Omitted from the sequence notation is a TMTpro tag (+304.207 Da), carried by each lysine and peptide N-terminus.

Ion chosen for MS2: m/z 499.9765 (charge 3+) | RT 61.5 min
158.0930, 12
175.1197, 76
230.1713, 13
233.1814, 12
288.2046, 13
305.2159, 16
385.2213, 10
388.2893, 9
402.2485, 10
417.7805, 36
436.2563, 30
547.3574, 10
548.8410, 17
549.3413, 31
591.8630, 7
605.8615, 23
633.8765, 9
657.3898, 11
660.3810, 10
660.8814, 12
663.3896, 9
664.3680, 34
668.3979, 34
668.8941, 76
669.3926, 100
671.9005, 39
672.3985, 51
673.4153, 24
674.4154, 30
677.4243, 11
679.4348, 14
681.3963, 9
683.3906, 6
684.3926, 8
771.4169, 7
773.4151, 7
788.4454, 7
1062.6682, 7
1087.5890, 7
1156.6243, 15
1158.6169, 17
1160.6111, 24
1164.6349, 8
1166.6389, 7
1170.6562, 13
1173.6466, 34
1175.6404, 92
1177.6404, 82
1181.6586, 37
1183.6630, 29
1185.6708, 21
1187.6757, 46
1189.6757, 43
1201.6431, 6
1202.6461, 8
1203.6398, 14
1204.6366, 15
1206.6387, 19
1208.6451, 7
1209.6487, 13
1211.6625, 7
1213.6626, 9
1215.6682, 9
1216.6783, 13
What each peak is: 175.12 y1 +R, 288.20 y2 +L, 402.25 y3 +N, 417.78 y4++ +K, 1062.67 y6 +ID, 436.26 b1 +M, 549.34 b2 +I, 664.37 b3 +D, 548.84 b4++ +K, 605.86 b5++ +N, 158.09 y1-NH3, 385.22 y3-NH3, 305.22 whole tag
Peptide: MIDKNLR (99%)
Modifications: only the fixed ones; Theoretical neutral mass: 1496.8994 Da; Precursor error: +5.5 ppm; Neutral mass: 1496.908 Da; Order taken from the database: none

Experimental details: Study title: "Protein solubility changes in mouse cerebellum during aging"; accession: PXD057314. Derived from Mus musculus. Recorded for this sample: run type: fraction series; material: cerebellum; fraction: 20. Peptides were generated by digestion with trypsin. Which instrument and fragmentation? Orbitrap Exploris 480 and HCD.